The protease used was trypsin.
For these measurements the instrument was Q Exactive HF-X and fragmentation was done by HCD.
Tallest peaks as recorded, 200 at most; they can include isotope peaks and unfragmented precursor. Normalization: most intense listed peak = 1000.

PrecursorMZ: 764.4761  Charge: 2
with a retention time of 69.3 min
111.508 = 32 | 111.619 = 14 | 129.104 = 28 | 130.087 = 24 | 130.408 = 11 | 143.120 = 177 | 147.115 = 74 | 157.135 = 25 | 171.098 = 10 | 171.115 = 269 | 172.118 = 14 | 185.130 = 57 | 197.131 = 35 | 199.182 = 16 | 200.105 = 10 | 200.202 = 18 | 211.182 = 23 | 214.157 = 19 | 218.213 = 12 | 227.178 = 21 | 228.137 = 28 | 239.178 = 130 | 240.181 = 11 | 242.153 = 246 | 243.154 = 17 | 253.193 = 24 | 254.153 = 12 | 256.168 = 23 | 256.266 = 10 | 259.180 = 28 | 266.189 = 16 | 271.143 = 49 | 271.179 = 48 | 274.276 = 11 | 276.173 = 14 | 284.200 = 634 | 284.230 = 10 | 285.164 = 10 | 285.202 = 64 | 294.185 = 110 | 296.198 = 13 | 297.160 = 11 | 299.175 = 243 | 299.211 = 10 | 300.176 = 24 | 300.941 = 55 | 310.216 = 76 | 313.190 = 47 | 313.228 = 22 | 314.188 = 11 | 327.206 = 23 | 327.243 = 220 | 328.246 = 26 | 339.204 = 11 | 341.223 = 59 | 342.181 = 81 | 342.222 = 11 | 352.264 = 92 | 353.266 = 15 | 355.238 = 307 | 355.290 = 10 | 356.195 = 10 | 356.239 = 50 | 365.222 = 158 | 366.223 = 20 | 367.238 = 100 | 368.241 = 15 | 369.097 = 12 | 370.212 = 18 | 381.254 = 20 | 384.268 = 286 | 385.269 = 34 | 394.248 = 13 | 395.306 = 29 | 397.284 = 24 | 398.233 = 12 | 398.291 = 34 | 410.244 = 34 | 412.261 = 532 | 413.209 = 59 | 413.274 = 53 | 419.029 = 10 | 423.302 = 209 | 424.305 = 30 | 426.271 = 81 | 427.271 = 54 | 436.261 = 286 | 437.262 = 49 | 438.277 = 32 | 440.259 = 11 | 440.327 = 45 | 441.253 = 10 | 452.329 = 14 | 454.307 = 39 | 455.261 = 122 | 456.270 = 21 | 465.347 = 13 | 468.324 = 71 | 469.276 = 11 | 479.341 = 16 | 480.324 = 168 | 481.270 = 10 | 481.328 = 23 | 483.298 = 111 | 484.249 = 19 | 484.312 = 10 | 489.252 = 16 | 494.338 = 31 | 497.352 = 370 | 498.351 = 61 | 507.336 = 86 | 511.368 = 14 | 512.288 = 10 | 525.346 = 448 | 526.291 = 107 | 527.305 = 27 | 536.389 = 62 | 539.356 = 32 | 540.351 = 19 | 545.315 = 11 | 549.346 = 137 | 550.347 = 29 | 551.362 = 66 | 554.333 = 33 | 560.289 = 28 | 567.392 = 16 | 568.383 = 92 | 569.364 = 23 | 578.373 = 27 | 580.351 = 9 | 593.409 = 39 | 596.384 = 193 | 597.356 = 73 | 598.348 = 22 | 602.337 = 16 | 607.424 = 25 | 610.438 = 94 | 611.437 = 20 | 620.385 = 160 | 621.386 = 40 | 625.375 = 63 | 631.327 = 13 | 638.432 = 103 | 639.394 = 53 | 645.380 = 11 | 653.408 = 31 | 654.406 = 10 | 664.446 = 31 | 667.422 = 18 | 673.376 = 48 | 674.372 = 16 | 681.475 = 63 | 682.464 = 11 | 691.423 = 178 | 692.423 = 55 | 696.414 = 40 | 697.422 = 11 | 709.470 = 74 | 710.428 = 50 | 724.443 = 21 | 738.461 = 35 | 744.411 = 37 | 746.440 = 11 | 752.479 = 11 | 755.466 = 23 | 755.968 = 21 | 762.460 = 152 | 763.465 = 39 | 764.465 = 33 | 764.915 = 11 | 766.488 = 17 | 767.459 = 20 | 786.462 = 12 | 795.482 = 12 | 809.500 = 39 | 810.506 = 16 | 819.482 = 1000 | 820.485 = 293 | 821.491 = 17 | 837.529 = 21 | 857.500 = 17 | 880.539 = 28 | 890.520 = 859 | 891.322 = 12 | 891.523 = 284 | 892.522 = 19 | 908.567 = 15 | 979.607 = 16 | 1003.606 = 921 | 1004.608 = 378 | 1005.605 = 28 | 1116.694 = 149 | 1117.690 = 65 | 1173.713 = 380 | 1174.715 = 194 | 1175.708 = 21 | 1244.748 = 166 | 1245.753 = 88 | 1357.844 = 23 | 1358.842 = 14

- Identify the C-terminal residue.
  Lysine, K.

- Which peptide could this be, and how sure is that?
  GILAGILAGAAAIAAFK (99%)

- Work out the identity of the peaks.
  129.104  y1-H2O+
130.087  y1-NH3+
143.120  a2+
147.115  y1+
157.135  int. LA-CO
171.115  b2+
172.118  b2+ isotope
185.130  int. LA
199.182  int. IL-CO
200.105  int. AGA
227.178  int. IL
242.153  int. LAG
243.154  int. LAG isotope
256.168  int. AAI
266.189  b3-H2O+
271.143  int. AGAA
276.173  y2-H2O+
284.200  b3+
285.202  b3+ isotope
294.185  y2+
313.190  int. LAGA
327.206  int. AAAI
327.243  a4+
328.246  a4+ isotope
355.238  b4+
356.239  b4+ isotope
365.222  y3+
366.223  y3+ isotope
384.268  a5+
385.269  a5+ isotope
394.248  b5-H2O+
410.244  y9++
412.261  b5+
436.261  y4+
437.262  y4+ isotope
497.352  a6+
498.351  a6+ isotope
507.336  b6-H2O+
525.346  b6+
549.346  y5+
550.347  y5+ isotope
610.438  a7+
611.437  a7+ isotope
620.385  y6+
621.386  y6+ isotope
638.432  b7+
681.475  a8+
691.423  y7+
692.423  y7+ isotope
709.470  b8+
755.466  p-H2O++
755.968  p-H2O++ isotope
762.460  y8+
763.465  y8+ isotope
764.465  y8+ 2nd isotope
766.488  b9+
819.482  y9+
820.485  y9+ isotope
821.491  y9+ 2nd isotope
837.529  b10+
890.520  y10+
891.523  y10+ isotope
892.522  y10+ 2nd isotope
908.567  b11+
979.607  b12+
1003.606  y11+
1004.608  y11+ isotope
1005.605  y11+ 2nd isotope
1116.694  y12+
1117.690  y12+ isotope
1173.713  y13+
1174.715  y13+ isotope
1175.708  y13+ 2nd isotope
1244.748  y14+
1245.753  y14+ isotope
1357.844  y15+
1358.842  y15+ isotope

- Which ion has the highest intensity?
  The signal at m/z 819.482 is annotated y9+: the last 9 residues (GAAAIAAFK), charge 1+.

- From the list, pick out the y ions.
  y1, y2, y3, y4, y5, y6, y7, y8, y9, y10, y11, y12, y13, y14 and y15.

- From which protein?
  YtxH domain-containing protein (KII88_01595, A0AB35FY19, Leuconostoc gelidum), residues 6 to 22.

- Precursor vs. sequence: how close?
  Since the calculated m/z is 764.4665, the error works out to +12.6 ppm.